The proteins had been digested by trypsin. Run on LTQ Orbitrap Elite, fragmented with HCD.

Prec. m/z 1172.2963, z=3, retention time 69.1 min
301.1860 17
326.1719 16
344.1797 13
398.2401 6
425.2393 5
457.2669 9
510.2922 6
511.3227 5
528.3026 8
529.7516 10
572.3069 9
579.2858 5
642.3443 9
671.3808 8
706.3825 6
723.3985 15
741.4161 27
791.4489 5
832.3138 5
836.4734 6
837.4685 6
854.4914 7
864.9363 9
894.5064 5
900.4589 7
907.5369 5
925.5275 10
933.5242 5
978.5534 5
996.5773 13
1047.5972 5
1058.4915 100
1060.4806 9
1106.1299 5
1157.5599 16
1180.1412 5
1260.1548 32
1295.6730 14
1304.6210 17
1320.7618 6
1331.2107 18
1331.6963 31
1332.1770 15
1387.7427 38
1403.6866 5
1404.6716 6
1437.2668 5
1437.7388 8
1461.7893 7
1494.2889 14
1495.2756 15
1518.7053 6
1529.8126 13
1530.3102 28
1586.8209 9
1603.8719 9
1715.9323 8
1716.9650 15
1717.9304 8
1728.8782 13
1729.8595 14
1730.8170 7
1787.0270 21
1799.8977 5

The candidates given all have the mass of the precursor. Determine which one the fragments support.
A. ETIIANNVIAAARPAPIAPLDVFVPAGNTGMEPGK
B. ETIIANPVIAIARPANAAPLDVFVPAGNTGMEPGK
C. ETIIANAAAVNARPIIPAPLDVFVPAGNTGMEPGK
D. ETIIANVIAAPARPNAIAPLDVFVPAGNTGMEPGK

D, i.e. ETIIANVIAAPARPNAIAPLDVFVPAGNTGMEPGK. Matched b and y ions stand at 21 for A, 21 for B, 21 for C and 30 for D.

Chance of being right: 99%
Annotation:
y3+ 301.1860
b3-H2O+ 326.1719
b3+ 344.1797
IANV internal 398.2401
PLDV internal 425.2393
b4+ 457.2669
b5-H2O+ 510.2922
b5+ 528.3026
y11++ 529.7516
PLDVF internal 572.3069
y12++ 579.2858
b6+ 642.3443
b7-H2O+ 723.3985
b7+ 741.4161
b8-H2O+ 836.4734
b8-NH3+ 837.4685
b8+ 854.4914
y17++ 864.9363
y18++ 900.4589
b9-H2O+ 907.5369
b9+ 925.5275
b19-H2O++ 933.5242
b10-H2O+ 978.5534
b10+ 996.5773
b21-H2O++ 1047.5972
y11+ 1058.4915
b22++ 1106.1299
y12+ 1157.5599
y25++ 1260.1548
y26++ 1295.6730
y13+ 1304.6210
b13+ 1320.7618
y27++ 1331.2107
y28++ 1387.7427
y14+ 1403.6866
y29++ 1437.2668
y30++ 1494.2889
y15+ 1518.7053
y31++ 1529.8126
y31++ iso1 1530.3102
y17+ 1728.8782
b18+ 1787.0270
y18+ 1799.8977